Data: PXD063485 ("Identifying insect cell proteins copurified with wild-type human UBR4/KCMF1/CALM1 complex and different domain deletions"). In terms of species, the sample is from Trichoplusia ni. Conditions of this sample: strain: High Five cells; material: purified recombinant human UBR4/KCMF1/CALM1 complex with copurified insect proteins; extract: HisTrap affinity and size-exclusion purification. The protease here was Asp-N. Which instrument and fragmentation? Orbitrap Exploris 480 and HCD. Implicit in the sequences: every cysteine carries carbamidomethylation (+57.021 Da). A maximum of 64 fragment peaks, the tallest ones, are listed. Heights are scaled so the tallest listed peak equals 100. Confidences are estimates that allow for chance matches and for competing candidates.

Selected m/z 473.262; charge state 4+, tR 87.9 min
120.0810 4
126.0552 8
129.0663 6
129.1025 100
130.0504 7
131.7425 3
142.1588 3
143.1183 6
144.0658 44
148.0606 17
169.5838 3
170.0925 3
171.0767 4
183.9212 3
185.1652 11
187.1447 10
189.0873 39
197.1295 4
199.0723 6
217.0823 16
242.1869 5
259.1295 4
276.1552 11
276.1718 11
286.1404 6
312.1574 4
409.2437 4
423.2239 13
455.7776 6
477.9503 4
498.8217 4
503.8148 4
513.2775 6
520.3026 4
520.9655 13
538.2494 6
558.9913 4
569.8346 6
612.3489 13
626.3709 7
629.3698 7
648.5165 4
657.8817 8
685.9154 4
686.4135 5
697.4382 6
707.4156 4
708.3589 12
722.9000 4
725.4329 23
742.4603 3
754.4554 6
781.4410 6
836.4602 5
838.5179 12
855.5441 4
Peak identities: [(148.0606, "y1 +E"), (276.1552, "y2 +K"), (423.2239, "y3 +F"), (538.2494, "y4 +D"), (708.3589, "y6 +GI"), (836.4602, "y7 +K"), (520.9655, "y13+++"), (217.0823, "b2 +DT"), (130.0504, "y1-H2O"), (259.1295, "y2-NH3"), (722.9000, "y12-NH3++"), (199.0723, "b2-H2O"), (312.1574, "b3-H2O"), (189.0873, "a2"), (286.1404, "internal GID"), (513.2775, "internal NRIE"), (120.0810, "Imm-F")]
Rank 1: DTLVNRIELKGIDFKE [0.99]
Modified residues: none
Molecular formula: C84H140N22O27
Calculated mass: 1889.0258 Da
Matched intensity: 32%
Protein match: Green fluorescent protein (GFP, P42212)
Location: 117-132
Organism: Aequorea victoria
Neutral mass: 1889.019 Da
Residues the ladder does not order: D1-T2, V4-L9, G11-I12